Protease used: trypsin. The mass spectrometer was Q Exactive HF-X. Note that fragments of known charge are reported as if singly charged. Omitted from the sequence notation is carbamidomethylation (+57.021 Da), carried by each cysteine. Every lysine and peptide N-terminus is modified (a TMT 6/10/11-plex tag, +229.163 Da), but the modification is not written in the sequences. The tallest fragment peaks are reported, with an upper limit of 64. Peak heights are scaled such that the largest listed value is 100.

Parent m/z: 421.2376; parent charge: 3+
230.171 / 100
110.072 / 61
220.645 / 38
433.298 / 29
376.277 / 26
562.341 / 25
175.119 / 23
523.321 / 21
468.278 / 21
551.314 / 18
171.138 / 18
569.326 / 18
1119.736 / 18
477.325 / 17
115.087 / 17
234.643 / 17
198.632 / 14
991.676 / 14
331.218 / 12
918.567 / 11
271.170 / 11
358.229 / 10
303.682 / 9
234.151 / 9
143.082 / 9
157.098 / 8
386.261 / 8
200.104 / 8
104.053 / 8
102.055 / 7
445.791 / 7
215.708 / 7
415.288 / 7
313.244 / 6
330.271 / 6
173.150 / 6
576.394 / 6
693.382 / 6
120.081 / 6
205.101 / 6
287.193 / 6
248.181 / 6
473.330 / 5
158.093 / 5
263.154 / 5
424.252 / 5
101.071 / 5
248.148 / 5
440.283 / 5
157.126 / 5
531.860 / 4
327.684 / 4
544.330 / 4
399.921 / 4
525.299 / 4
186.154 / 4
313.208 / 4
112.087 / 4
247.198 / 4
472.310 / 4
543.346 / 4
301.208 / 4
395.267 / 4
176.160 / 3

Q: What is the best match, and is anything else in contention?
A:
  THTMEGK [99%]

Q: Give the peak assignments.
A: 102.055 [immonium E], 104.053 [immonium M], 110.072 [immonium H], 230.171 [cleaved tag], 234.643 [b2 2+], 331.218 [b1], 376.277 [y1], 415.288 [y2-H2O], 433.298 [y2], 440.283 [a2], 468.278 [b2], 544.330 [y3-H2O], 551.314 [b3-H2O], 562.341 [y3], 569.326 [b3], 693.382 [y4]